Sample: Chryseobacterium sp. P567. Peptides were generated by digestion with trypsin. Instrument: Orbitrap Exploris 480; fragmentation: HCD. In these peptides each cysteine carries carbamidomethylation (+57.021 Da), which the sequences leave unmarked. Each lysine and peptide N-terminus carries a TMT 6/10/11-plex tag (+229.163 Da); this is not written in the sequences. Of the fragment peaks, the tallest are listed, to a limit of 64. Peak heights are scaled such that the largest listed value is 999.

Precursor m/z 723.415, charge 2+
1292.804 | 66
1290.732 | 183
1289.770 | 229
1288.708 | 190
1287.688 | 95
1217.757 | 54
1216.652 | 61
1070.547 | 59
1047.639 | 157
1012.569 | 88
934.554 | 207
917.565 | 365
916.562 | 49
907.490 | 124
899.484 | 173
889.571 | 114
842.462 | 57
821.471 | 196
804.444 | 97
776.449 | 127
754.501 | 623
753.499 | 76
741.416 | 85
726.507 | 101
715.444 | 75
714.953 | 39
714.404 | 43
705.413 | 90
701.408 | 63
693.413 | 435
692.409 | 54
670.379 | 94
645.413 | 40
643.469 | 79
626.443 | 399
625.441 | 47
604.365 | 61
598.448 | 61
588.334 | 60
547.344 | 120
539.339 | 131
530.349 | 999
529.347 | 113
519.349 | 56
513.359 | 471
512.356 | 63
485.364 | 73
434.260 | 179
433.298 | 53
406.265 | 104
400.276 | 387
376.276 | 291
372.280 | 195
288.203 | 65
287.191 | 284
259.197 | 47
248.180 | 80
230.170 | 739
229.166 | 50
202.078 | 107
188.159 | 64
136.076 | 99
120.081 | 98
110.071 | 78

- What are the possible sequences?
  GFLGTAMYK
Probability correct: 0.99

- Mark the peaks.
    376.28 y1+
  539.34 y2+
  670.38 y3+
  741.42 y4+
  842.46 y5+
  899.48 y6+
  1012.57 y7+
  287.19 b1+
  434.26 b2+
  547.34 b3+
  604.37 b4+
  705.41 b5+
  776.45 b6+
  907.49 b7+
  1070.55 b8+
  259.20 a1+
  406.27 a2+
  519.35 a3+
  714.40 parent-H2O++
  120.08 imm. F
  136.08 imm. Y
  230.17 tag ion

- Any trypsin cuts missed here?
  No site was missed.

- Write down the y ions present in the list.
  y1, y2, y3, y4, y5, y6 and y7.